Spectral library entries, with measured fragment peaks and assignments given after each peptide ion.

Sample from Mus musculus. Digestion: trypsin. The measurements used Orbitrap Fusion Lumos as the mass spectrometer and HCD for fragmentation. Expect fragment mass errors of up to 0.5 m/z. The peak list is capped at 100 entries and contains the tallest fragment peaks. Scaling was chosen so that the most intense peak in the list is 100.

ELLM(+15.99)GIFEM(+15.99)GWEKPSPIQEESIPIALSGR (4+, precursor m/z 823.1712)
Mz 147.08 Int 35
Mz 173.08 Int 7
Mz 183.18 Int 9
Mz 199.11 Int 10
Mz 201.05 Int 7
Mz 203.10 Int 8
Mz 213.15 Int 5
Mz 219.04 Int 6
Mz 221.13 Int 8
Mz 233.18 Int 5
Mz 241.13 Int 5
Mz 243.12 Int 6 "b2"
Mz 258.10 Int 7
Mz 259.12 Int 5
Mz 328.02 Int 5
Mz 357.25 Int 23 "y7^2"
Mz 357.77 Int 6
Mz 367.16 Int 9
Mz 387.11 Int 5
Mz 425.06 Int 5
Mz 459.18 Int 5
Mz 485.24 Int 6
Mz 503.24 Int 13 "y5 or b4"
Mz 560.24 Int 5 "b5"
Mz 594.15 Int 5
Mz 645.36 Int 5
Mz 651.24 Int 5
Mz 655.26 Int 8
Mz 657.16 Int 6
Mz 667.29 Int 5
Mz 673.37 Int 10 "b6"
Mz 677.16 Int 5
Mz 702.27 Int 5
Mz 710.33 Int 12
Mz 713.00 Int 7
Mz 713.39 Int 100 "y7"
Mz 714.30 Int 27 "y7 13C"
Mz 714.80 Int 6
Mz 715.36 Int 8
Mz 716.30 Int 8
Mz 724.32 Int 6
Mz 726.28 Int 5
Mz 731.35 Int 5
Mz 731.93 Int 5
Mz 732.35 Int 6
Mz 734.20 Int 7
Mz 741.98 Int 6
Mz 751.26 Int 5
Mz 756.39 Int 5
Mz 764.21 Int 5
Mz 770.34 Int 6
Mz 771.15 Int 5
Mz 773.27 Int 8
Mz 785.32 Int 8
Mz 785.85 Int 5
Mz 787.30 Int 6
Mz 788.38 Int 7
Mz 791.34 Int 16
Mz 792.24 Int 5
Mz 793.22 Int 5
Mz 795.19 Int 8
Mz 796.33 Int 5
Mz 799.66 Int 5
Mz 800.78 Int 6
Mz 801.98 Int 6
Mz 805.29 Int 13
Mz 806.31 Int 10
Mz 806.81 Int 11
Mz 807.28 Int 7
Mz 809.25 Int 6
Mz 813.71 Int 6
Mz 814.13 Int 11
Mz 814.49 Int 7
Mz 814.82 Int 10
Mz 817.22 Int 8
Mz 817.75 Int 9
Mz 818.27 Int 5
Mz 826.40 Int 6 "y8"
Mz 850.66 Int 5
Mz 860.31 Int 6
Mz 913.42 Int 9 "y9"
Mz 930.31 Int 5
Mz 949.30 Int 5
Mz 956.40 Int 18
Mz 978.38 Int 7
Mz 979.32 Int 6
Mz 995.98 Int 9 "b17^2"
Mz 996.62 Int 10
Mz 1005.83 Int 6
Mz 1030.39 Int 6
Mz 1043.38 Int 6
Mz 1060.28 Int 5
Mz 1069.36 Int 5
Mz 1077.39 Int 8
Mz 1078.40 Int 6
Mz 1095.41 Int 6
Mz 1096.42 Int 7 "b9"
Mz 1097.26 Int 5 "b9 13C"
Mz 1171.57 Int 5 "y11"
Mz 1224.17 Int 8
Reliability: 99%

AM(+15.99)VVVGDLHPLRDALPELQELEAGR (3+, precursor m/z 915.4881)
Mz 175.12 Int 7 "y1"
Mz 202.08 Int 15
Mz 219.09 Int 41 "b2"
Mz 303.22 Int 6 "y3"
Mz 317.23 Int 17
Mz 318.15 Int 47 "b3"
Mz 319.15 Int 9
Mz 389.20 Int 12 "a4"
Mz 417.17 Int 34 "b4"
Mz 418.09 Int 8 "b4 13C"
Mz 430.25 Int 13
Mz 497.27 Int 9
Mz 516.26 Int 9 "b5"
Mz 543.24 Int 7
Mz 545.17 Int 10 "y5"
Mz 571.23 Int 17
Mz 571.73 Int 12
Mz 598.38 Int 17
Mz 599.30 Int 8
Mz 614.31 Int 9
Mz 622.30 Int 6
Mz 646.25 Int 7
Mz 685.40 Int 10
Mz 686.35 Int 6
Mz 714.31 Int 8
Mz 745.85 Int 17 "b14^2"
Mz 746.40 Int 11
Mz 746.97 Int 6
Mz 747.40 Int 6
Mz 770.32 Int 9
Mz 770.99 Int 15
Mz 777.19 Int 6
Mz 788.39 Int 6
Mz 802.39 Int 37 "y7"
Mz 802.92 Int 24 "b15^2"
Mz 803.45 Int 14
Mz 809.65 Int 12
Mz 810.19 Int 9
Mz 814.45 Int 7
Mz 828.86 Int 6
Mz 829.39 Int 8
Mz 842.95 Int 11
Mz 843.43 Int 12
Mz 894.06 Int 19
Mz 894.39 Int 27
Mz 894.83 Int 36
Mz 897.35 Int 7
Mz 898.38 Int 6
Mz 899.51 Int 7
Mz 903.91 Int 29 "y16^2"
Mz 904.58 Int 54
Mz 906.79 Int 6
Mz 910.05 Int 8
Mz 910.49 Int 12 "a9"
Mz 928.51 Int 13
Mz 929.39 Int 7
Mz 938.39 Int 12 "b9"
Mz 939.43 Int 8 "b9 13C"
Mz 972.43 Int 21
Mz 972.97 Int 12 "y17^2"
Mz 973.49 Int 11
Mz 1028.93 Int 24
Mz 1029.46 Int 27 "y18^2"
Mz 1030.00 Int 15
Mz 1073.95 Int 6
Mz 1086.54 Int 12 "y19^2"
Mz 1087.10 Int 9
Mz 1087.67 Int 6
Mz 1088.47 Int 43
Mz 1089.47 Int 23
Mz 1090.46 Int 10
Mz 1114.98 Int 72
Mz 1115.49 Int 100 "y20^2"
Mz 1116.00 Int 56
Mz 1116.51 Int 12
Mz 1141.48 Int 53 "y10"
Mz 1142.51 Int 35 "y10 13C"
Mz 1143.54 Int 8
Mz 1156.88 Int 6
Mz 1164.54 Int 71
Mz 1165.04 Int 94 "y21^2"
Mz 1165.70 Int 67
Mz 1173.96 Int 11
Mz 1174.48 Int 13
Mz 1187.53 Int 11
Mz 1188.57 Int 10
Mz 1214.04 Int 41
Mz 1214.56 Int 49 "y22^2"
Mz 1215.10 Int 44
Mz 1215.79 Int 6
Mz 1243.54 Int 15
Mz 1244.62 Int 9
Mz 1263.61 Int 29
Mz 1264.08 Int 46 "y23^2"
Mz 1264.58 Int 34
Mz 1265.26 Int 11
Mz 1301.54 Int 7
Mz 1388.62 Int 14
Mz 1389.57 Int 8
Mz 1604.74 Int 8
Reliability: 99%

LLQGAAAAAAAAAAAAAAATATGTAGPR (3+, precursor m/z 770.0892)
Mz 147.11 Int 12
Mz 175.19 Int 18 "y1"
Mz 183.12 Int 25
Mz 185.17 Int 23
Mz 201.12 Int 13
Mz 211.13 Int 18
Mz 213.99 Int 16
Mz 215.12 Int 14
Mz 296.19 Int 27
Mz 329.16 Int 22 "y3"
Mz 377.13 Int 31
Mz 400.12 Int 16 "y4"
Mz 401.24 Int 13
Mz 411.21 Int 15
Mz 413.30 Int 14
Mz 425.12 Int 15
Mz 427.21 Int 15
Mz 478.24 Int 15
Mz 483.28 Int 15 "b5 or y5-H2O"
Mz 490.16 Int 29
Mz 490.75 Int 19
Mz 491.30 Int 20
Mz 498.24 Int 18
Mz 506.32 Int 18
Mz 508.66 Int 17
Mz 509.17 Int 21
Mz 511.10 Int 14
Mz 517.69 Int 13
Mz 518.16 Int 41
Mz 525.28 Int 14
Mz 526.23 Int 47 "b13^2 or a6"
Mz 526.78 Int 23
Mz 527.23 Int 19
Mz 558.17 Int 18 "y6"
Mz 559.14 Int 18
Mz 561.71 Int 32 "b14^2"
Mz 562.32 Int 25
Mz 570.35 Int 17
Mz 587.25 Int 17
Mz 589.17 Int 15
Mz 597.23 Int 33 "b15^2"
Mz 597.77 Int 25
Mz 613.84 Int 20
Mz 622.86 Int 24
Mz 632.79 Int 32
Mz 633.21 Int 35 "b16^2"
Mz 639.20 Int 14
Mz 640.14 Int 18
Mz 641.29 Int 14
Mz 655.24 Int 29
Mz 656.23 Int 13
Mz 659.28 Int 33 "y7"
Mz 660.06 Int 19
Mz 668.17 Int 22
Mz 668.70 Int 13
Mz 669.73 Int 16
Mz 670.24 Int 20
Mz 670.70 Int 14
Mz 671.27 Int 14
Mz 679.39 Int 16
Mz 700.27 Int 18 "y17^2"
Mz 701.37 Int 13
Mz 704.35 Int 19
Mz 730.32 Int 26 "y8"
Mz 738.33 Int 14
Mz 742.33 Int 18
Mz 752.22 Int 30
Mz 752.95 Int 13
Mz 753.32 Int 32
Mz 754.22 Int 12
Mz 761.28 Int 36
Mz 761.86 Int 28
Mz 762.31 Int 19
Mz 831.32 Int 29 "y9"
Mz 832.40 Int 14 "y9 13C"
Mz 836.37 Int 16
Mz 837.35 Int 45
Mz 838.35 Int 25
Mz 839.40 Int 16
Mz 902.34 Int 32 "y10"
Mz 903.37 Int 22 "y10 13C"
Mz 909.51 Int 14 "b11"
Mz 950.49 Int 49
Mz 951.44 Int 27
Mz 952.31 Int 12
Mz 973.38 Int 26 "y11"
Mz 974.39 Int 15 "y11 13C"
Mz 1016.51 Int 42
Mz 1017.46 Int 24
Mz 1034.46 Int 100 "b13-NH3"
Mz 1035.50 Int 38 "b13-NH3 13C"
Mz 1044.44 Int 22 "y12"
Mz 1045.52 Int 19
Mz 1049.52 Int 24
Mz 1050.49 Int 20
Mz 1115.47 Int 12 "y13"
Mz 1226.45 Int 20
Mz 1227.60 Int 20
Mz 1244.60 Int 50
Mz 1245.63 Int 38
Reliability: 90%